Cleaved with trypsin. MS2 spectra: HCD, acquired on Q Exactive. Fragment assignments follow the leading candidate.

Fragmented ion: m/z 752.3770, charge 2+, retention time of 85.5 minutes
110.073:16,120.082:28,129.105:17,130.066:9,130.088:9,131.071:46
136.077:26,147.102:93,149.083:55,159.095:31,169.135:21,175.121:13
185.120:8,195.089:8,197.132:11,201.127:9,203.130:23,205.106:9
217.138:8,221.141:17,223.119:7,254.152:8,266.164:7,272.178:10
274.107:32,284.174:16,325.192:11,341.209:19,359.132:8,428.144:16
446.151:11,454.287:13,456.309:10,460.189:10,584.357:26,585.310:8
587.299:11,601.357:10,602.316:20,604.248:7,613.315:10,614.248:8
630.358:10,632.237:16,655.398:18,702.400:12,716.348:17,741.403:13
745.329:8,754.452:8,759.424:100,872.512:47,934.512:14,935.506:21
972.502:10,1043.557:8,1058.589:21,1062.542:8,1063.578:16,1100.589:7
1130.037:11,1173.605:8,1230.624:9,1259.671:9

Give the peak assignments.
y2 +HK = 284.174 | y4 +LG = 454.287 | y5 +F = 601.357 | y6 +T = 702.400 | y7 +G = 759.424 | y8 +I = 872.512 | y9 +W = 1058.589 | y10 +D = 1173.605 | y10(2+) = 587.299 | y11 +G = 1230.624 | b3 +GDT = 274.107 | b5 +GD = 446.151 | b6 +W = 632.237 | b7 +I = 745.329 | y1-NH3 = 130.088 | y2-H2O = 266.164 | y7-H2O = 741.403 | b5-H2O = 428.144 | internal-TGDW = 460.189 | Imm-H = 110.073 | Imm-F = 120.082 | Imm-W = 159.095

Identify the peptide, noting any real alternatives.
GDTGDWIGTFLGHK
Conf.: 0.99

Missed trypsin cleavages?
None were missed.

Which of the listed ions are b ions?
b3, b5, b6 and b7.